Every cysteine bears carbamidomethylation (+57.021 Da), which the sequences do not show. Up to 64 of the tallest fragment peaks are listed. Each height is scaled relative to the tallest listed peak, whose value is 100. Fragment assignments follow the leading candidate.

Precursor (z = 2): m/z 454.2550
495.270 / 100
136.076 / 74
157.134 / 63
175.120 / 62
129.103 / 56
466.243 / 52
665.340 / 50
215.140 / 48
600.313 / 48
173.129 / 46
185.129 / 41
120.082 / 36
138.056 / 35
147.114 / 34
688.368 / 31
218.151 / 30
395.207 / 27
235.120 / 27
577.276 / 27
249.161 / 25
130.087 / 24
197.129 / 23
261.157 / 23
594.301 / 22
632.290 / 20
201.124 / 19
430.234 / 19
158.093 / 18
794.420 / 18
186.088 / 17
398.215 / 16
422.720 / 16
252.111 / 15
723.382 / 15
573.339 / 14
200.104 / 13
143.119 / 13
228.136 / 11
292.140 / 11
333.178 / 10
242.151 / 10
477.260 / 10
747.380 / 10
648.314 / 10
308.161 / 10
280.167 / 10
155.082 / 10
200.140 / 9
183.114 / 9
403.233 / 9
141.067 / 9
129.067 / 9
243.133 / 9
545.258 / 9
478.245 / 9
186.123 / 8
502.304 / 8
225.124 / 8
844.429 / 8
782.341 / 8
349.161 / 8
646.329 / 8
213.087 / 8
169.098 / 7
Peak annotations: 129.103 [y1-H2O]; 130.087 [y1-NH3]; 147.114 [y1]; 157.134 [a2]; 185.129 [b2]; 261.157 [y2]; 349.161 [internal PHN]; 398.215 [y3]; 477.260 [y4-H2O]; 478.245 [y4-NH3]; 495.270 [y4]; 723.382 [y6]; 794.420 [y7]
Leading candidate: LALDPHNK
P(correct): 99%
Share of listed intensity explained: 29%
Bonds covered: 6 of 7
Stretches of unproven order: L3-D4

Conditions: organism=Arabidopsis thaliana. The sample: strain: Col-0; genotype: wild type; material: seedlings (cotyledons); treatment: none (no lincomycin); time: 6 days after sowing; extract: soluble protein fraction. Protease used: trypsin. The peptides were measured on Q Exactive.